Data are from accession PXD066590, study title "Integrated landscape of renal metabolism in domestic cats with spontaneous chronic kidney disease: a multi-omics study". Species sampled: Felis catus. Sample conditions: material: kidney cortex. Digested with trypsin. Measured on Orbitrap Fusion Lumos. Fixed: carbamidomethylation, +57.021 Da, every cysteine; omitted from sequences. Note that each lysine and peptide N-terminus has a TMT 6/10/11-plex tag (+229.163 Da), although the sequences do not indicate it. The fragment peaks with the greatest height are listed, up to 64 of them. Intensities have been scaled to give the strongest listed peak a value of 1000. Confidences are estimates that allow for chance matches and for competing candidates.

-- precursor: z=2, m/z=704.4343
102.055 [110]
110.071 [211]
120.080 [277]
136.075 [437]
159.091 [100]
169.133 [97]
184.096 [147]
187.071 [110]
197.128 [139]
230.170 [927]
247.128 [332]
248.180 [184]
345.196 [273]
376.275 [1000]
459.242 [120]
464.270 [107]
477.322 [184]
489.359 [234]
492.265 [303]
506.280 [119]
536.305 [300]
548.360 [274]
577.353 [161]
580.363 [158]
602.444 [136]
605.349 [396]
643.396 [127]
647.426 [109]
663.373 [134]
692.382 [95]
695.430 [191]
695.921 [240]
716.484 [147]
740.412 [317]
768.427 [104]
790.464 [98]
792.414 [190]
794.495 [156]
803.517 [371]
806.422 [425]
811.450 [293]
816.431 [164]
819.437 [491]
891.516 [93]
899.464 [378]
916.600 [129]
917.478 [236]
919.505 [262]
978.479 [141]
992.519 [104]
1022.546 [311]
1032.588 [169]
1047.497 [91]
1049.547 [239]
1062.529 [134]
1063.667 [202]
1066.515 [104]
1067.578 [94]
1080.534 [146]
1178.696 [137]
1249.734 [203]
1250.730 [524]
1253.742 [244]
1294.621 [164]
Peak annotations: y1 at 376.275, cleaved tag at 230.170, b5 at 806.422, b3 at 605.349, y5 at 803.517, b2 at 492.265, immonium F at 120.080, b1 at 345.196, b6 at 919.505, prec-NH3 2+ at 695.921, y2 at 489.359, y7 at 1063.667, prec-H2O 2+ at 695.430, b7 at 1032.588, a3 at 577.353, y4 at 716.484, y3 at 602.444, y6 at 916.600, a2 at 464.270, b4 at 692.382, a6 at 891.516
Match: DFISNLLK
Confidence: 0.98
Lower-ranked matches: nothing close
Modified residues: only the fixed ones | Calculated monoisotopic mass: 1406.8539 Da | Explained intensity: 42% | Backbone bonds with an ion: 7 of 7 | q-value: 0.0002